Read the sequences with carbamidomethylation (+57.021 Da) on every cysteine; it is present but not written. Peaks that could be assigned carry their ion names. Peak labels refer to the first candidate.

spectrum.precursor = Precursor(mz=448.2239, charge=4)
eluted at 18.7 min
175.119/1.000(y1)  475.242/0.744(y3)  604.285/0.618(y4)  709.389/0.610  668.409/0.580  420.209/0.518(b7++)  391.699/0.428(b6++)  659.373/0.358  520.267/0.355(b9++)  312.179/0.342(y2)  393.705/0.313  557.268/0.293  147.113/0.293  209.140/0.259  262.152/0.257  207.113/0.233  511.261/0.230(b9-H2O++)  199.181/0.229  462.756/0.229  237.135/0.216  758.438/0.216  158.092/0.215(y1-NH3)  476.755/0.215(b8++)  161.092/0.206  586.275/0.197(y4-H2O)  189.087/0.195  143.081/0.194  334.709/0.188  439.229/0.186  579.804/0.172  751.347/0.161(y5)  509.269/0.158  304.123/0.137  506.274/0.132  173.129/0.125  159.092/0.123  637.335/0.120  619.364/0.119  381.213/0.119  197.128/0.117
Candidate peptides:
1. RRPQEDGISFEYHR, probability 99%
PTMs: none; Error: +0.5 ppm; Bond coverage: 8 of 13; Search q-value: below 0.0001; Protein: Carboxypeptidase E (CPE, P04836); Location: 41-54; Species: Bos taurus; Neutral mass: 1788.866 Da

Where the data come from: Sampled organism(s): Bos taurus. Recorded for this sample: material: anterior pituitary; time: 21 weeks of age. Proteolysis was carried out with trypsin. Recorded with HCD fragmentation (instrument: Q Exactive HF).